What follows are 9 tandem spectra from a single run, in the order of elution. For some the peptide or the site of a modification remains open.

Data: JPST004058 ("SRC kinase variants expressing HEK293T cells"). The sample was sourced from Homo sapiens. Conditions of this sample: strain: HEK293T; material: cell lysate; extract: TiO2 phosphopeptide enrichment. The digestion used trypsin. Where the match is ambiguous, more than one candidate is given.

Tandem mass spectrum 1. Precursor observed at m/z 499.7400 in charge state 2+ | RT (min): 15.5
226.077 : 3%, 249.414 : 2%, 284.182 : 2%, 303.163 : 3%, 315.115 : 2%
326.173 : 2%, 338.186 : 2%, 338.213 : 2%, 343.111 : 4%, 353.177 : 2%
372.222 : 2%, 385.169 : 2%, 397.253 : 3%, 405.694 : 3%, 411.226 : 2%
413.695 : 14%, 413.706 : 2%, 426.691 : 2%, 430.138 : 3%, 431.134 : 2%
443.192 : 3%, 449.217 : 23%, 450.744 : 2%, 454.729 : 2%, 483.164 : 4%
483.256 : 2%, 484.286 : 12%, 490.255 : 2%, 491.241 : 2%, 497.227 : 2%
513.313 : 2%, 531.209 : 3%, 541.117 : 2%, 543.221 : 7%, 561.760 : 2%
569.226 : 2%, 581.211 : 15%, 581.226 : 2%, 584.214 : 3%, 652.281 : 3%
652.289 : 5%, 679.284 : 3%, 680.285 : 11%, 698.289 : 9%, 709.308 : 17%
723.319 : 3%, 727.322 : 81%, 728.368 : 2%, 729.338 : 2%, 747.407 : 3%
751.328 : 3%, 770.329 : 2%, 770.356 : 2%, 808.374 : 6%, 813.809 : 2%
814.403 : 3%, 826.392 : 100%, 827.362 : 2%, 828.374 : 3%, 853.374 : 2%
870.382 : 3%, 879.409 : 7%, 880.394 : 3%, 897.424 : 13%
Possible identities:
- TAVY(ph)SLHK, very high, 99%
Annotation: 338.186 = int. SLH | 397.253 = y3+ | 413.695 = y6++ | 426.691 = b7++ | 430.138 = int. VY(ph)S | 449.217 = y7++ | 450.744 = precursor-H3PO4++ | 484.286 = y4+ | 543.221 = int. VY(ph)SL | 581.211 = int. Y(ph)SLH | 584.214 = b5-H2O+ | 709.308 = y5-H2O+ | 727.322 = y5+ | 808.374 = y6-H2O+ | 826.392 = y6+ | 879.409 = y7-H2O+ | 880.394 = y7-NH3+ | 897.424 = y7+

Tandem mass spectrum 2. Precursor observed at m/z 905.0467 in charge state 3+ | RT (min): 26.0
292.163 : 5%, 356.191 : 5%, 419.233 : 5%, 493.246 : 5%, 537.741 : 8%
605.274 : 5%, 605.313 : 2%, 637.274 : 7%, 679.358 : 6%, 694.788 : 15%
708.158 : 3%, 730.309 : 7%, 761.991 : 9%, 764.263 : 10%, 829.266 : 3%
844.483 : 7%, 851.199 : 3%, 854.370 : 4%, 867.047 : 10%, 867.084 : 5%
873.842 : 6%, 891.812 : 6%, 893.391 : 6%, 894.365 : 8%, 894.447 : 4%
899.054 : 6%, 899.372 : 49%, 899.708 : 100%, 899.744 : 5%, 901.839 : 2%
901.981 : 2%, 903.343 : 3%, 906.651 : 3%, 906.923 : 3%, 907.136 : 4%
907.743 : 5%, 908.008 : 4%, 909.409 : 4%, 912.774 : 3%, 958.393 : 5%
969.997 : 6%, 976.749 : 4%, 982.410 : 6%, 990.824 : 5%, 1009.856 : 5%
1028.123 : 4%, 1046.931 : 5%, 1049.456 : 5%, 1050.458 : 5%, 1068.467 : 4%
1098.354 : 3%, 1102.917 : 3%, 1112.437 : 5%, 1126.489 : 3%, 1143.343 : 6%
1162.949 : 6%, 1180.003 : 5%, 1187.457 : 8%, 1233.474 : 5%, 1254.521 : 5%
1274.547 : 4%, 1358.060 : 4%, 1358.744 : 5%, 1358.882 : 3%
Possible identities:
- QVQHEESTEGEADHSGY(ph)AGELGFR, high, 85%
Annotation: 356.191 = b3+ | 493.246 = b4+ | 605.274 = b5-NH3+ | 637.274 = y11++ | 694.788 = y12++ | 730.309 = y13++ | 899.054 = precursor-H2O+++ | 899.372 = precursor-NH3+++ | 899.708 = precursor-NH3+++ 13C | 1009.856 = b18-NH3++ | 1049.456 = y9+ | 1050.458 = b9-H2O+ | 1068.467 = b9+ | 1102.917 = b20-NH3++ | 1187.457 = b22-H2O++ | 1254.521 = b11+

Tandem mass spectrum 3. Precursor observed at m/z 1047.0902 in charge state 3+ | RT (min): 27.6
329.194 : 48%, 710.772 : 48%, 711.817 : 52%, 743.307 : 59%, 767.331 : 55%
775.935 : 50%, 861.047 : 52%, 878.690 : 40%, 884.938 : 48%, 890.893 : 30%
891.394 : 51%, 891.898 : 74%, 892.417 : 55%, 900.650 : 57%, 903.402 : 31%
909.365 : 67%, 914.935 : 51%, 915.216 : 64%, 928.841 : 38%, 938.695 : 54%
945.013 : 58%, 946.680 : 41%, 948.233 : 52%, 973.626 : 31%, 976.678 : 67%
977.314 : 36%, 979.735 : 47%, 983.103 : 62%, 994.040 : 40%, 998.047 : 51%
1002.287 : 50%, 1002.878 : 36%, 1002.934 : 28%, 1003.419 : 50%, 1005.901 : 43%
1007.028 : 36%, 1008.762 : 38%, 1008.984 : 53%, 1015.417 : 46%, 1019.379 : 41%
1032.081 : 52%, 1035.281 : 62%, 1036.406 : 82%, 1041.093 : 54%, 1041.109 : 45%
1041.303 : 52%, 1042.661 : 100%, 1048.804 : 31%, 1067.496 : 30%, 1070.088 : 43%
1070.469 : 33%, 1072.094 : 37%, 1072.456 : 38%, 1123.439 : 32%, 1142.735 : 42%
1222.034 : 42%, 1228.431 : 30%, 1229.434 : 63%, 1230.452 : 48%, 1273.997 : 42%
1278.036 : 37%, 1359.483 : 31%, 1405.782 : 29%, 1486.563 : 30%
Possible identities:
- NTSS(ph)DNSDVEVMPAQS(ph)PREDEESSIQK, very low, 10%
- NTS(ph)SDNSDVEVMPAQS(ph)PREDEESSIQK, very low, 10%
- NTSSDNS(ph)DVEVMPAQS(ph)PREDEESSIQK, very low, 10%
Localization is not certain.
Annotation (best match): 890.893 = y15++ | 891.394 = y15++ 13C | 891.898 = y15++ 13C2 | 1041.093 = precursor-H2O+++ | 1070.469 = y18++ | 1228.431 = b11+ | 1278.036 = y22++ | 1359.483 = b12+

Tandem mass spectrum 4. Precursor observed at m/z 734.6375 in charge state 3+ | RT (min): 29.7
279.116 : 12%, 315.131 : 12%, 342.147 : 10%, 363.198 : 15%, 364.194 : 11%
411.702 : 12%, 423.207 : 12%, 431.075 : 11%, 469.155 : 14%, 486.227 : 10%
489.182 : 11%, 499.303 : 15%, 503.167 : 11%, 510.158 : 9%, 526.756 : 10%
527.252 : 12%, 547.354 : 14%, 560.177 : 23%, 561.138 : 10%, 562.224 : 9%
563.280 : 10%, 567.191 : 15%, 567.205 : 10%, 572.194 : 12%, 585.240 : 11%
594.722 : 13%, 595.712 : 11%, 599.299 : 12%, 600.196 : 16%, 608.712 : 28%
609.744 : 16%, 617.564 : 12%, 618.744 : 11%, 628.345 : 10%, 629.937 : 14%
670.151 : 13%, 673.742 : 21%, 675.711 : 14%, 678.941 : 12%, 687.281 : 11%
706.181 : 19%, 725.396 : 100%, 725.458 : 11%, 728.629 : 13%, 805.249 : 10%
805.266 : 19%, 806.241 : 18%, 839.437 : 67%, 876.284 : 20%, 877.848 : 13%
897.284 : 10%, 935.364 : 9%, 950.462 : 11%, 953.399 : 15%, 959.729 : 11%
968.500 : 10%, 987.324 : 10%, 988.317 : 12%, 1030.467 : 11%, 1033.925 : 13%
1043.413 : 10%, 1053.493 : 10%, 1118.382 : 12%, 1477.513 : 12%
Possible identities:
- VTDDMY(ph)AEQTENPENPLR, high, 90%
Annotation: 363.198 = y6++ | 411.702 = y7-NH3++ | 499.303 = y4+ | 526.756 = y9-NH3++ | 562.224 = b5+ | 599.299 = y10++ | 628.345 = y5+ | 725.396 = y6+ | 728.629 = precursor-H2O+++ | 805.249 = b6+ | 839.437 = y7+ | 876.284 = b7+ | 877.848 = y14-NH3++ | 935.364 = y15-NH3++ | 950.462 = y8-H2O+ | 987.324 = b8-H2O+ | 1043.413 = y17-NH3++ | 1477.513 = b12+

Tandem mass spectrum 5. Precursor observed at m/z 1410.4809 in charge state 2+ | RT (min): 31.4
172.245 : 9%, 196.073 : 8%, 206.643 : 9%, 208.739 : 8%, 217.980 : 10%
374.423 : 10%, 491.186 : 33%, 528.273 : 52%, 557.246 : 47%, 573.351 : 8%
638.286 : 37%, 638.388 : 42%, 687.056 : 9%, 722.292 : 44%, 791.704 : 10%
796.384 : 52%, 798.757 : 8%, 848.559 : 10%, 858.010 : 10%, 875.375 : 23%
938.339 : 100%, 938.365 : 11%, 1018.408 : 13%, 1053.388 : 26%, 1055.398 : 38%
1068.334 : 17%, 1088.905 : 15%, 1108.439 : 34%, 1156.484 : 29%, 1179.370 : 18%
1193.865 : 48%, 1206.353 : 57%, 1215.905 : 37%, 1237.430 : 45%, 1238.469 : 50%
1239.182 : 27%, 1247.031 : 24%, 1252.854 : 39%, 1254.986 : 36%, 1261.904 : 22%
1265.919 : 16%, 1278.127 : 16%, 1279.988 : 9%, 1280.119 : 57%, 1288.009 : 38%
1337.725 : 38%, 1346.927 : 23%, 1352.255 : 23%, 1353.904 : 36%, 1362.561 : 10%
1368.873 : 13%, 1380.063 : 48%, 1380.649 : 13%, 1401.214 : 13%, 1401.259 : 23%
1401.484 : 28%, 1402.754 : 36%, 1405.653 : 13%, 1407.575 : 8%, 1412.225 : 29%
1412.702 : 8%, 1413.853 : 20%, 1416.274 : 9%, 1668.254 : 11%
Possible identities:
- GAYGGGYGGYDDY(ph)GGYNDGY(ph)GFGSDR, very low, 25%
- GAYGGGYGGYDDYGGY(ph)NDGY(ph)GFGSDR, very low, 20%
- GAYGGGYGGY(ph)DDYGGYNDGY(ph)GFGSDR, very low, 5%
Localization is not certain.
Annotation (best match): 638.286 = y6+ | 722.292 = b9-H2O+ | 938.339 = y8+ | 1018.408 = b11+ | 1053.388 = y9+ | 1179.370 = y20++ | 1401.484 = precursor-H2O++

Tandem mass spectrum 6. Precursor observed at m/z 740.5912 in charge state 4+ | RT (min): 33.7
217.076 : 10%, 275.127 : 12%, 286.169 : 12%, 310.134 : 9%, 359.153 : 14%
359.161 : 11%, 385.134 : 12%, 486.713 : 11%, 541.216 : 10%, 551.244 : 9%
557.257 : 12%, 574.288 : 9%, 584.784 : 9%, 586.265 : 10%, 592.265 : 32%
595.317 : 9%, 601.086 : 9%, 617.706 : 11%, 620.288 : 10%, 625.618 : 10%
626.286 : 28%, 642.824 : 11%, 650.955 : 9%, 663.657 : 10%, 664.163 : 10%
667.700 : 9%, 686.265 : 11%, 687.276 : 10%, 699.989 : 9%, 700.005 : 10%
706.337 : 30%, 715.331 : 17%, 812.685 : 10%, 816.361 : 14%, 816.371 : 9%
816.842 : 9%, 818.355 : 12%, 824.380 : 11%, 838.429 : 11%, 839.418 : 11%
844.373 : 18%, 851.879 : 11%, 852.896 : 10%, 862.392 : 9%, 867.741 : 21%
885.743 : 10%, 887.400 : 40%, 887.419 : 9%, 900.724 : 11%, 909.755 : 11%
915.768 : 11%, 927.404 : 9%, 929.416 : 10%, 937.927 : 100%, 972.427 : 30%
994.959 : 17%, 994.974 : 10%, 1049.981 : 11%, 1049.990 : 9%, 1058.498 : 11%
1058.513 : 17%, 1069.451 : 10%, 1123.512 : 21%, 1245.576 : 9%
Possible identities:
- SEAALDQEQITAAY(ph)SVEHNQLEAHPK, high, 90%
Annotation: 359.153 = b4+ | 625.618 = y16+++ | 642.824 = y11-NH3++ | 715.331 = b7+ | 816.361 = y13++ | 816.371 = a8+ | 844.373 = b8+ | 851.879 = y14++ | 867.741 = y22+++ | 887.400 = y15++ | 929.416 = y16-NH3++ | 937.927 = y16++ | 972.427 = b9+ | 1049.981 = y18-NH3++ | 1058.498 = y18++ | 1069.451 = b19++

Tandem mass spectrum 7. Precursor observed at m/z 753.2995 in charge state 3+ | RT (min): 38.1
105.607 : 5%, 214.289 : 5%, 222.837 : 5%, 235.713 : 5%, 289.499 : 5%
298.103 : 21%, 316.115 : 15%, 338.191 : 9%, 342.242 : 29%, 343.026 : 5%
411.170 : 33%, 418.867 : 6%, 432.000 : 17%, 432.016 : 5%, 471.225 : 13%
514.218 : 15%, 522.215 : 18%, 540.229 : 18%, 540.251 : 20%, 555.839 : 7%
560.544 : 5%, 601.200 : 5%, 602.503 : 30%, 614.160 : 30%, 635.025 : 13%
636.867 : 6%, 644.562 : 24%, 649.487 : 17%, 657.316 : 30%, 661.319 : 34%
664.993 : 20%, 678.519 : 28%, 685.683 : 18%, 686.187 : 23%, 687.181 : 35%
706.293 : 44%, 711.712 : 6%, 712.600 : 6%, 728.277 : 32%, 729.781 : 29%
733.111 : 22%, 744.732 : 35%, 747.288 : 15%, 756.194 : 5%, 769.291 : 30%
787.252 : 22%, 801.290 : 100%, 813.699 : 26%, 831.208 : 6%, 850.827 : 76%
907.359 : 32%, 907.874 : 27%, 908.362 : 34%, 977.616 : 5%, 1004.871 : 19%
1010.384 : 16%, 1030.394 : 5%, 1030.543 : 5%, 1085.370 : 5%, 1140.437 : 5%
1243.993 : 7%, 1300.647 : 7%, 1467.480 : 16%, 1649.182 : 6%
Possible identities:
- EGEELVM(ox)DEEAY(ph)VLY(ph)HR, high, 90%
Annotation: 298.103 = b3-H2O+ | 316.115 = b3+ | 540.229 = b5-H2O+ | 657.316 = b6+ | 747.288 = precursor-H2O+++ | 769.291 = y11-CH4SO++ | 801.290 = y11++ | 850.827 = y12++ | 907.359 = y13++ | 1010.384 = y6+ | 1030.394 = b9-H2O+

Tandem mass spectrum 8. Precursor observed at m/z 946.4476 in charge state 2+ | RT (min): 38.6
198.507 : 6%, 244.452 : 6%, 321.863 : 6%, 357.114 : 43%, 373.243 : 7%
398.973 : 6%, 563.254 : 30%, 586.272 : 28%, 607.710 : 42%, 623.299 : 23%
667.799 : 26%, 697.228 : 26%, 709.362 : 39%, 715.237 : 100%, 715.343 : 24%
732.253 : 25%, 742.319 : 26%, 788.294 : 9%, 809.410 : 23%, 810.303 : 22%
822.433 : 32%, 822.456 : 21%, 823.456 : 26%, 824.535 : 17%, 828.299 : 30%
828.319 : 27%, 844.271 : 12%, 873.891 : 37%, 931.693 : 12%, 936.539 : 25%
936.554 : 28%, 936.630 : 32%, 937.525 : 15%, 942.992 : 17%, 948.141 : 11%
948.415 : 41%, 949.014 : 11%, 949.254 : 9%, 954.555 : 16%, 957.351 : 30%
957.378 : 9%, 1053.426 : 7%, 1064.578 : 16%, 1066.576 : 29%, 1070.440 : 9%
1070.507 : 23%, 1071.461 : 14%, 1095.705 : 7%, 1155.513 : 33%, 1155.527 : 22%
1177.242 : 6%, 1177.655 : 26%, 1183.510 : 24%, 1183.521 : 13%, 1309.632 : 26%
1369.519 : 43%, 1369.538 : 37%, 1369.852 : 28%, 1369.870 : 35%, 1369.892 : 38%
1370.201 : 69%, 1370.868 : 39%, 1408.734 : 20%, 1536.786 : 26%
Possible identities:
- IY(ph)GADDIELLPEAQHK, high, 90%
Annotation: 357.114 = b2+ | 563.254 = int. PEAQH | 697.228 = b6-H2O+ | 709.362 = y6+ | 715.237 = b6+ | 810.303 = b7-H2O+ | 822.456 = y7+ | 828.319 = b7+ | 957.351 = b8+ | 1064.578 = y9+ | 1070.440 = b9+ | 1155.527 = a10+ | 1177.655 = y10+ | 1183.521 = b10+

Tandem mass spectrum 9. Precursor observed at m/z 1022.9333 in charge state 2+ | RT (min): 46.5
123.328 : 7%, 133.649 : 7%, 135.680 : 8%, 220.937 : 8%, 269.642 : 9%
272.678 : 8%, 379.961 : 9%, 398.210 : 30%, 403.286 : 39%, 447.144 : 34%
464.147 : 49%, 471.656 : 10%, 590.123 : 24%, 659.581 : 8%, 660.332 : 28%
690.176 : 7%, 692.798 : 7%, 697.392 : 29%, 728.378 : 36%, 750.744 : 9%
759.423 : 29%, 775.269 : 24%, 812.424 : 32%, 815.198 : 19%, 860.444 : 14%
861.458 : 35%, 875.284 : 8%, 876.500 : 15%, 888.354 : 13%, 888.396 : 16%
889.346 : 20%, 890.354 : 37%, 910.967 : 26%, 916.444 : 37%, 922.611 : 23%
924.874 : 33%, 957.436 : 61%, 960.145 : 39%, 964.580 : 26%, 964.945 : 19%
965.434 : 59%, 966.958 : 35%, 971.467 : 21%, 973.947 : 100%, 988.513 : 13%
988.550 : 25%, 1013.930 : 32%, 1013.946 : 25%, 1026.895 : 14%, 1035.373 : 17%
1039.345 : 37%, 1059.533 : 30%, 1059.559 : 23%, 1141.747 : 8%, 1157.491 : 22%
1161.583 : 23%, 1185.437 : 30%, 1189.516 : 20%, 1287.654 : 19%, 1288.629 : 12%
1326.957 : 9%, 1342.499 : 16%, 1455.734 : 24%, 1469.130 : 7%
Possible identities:
- S(ph)SS(ph)PAPADIAQTVQEDLR, low, 60%
- S(ph)S(ph)SPAPADIAQTVQEDLR, very low, 15%
- SS(ph)S(ph)PAPADIAQTVQEDLR, very low, 10%
Localization is not certain.
Annotation (best match): 590.123 = b5+ | 660.332 = y5+ | 728.378 = y13++ | 775.269 = b8-H3PO4+ | 812.424 = y15++ | 860.444 = y7+ | 888.354 = b9-H3PO4+ | 971.467 = y8-NH3+ | 973.947 = precursor-H3PO4++ | 988.513 = y8+ | 1013.930 = precursor-H2O++ | 1039.345 = b10-H2O+ | 1059.533 = y9+ | 1185.437 = b11+ | 1287.654 = y11+ | 1455.734 = y13+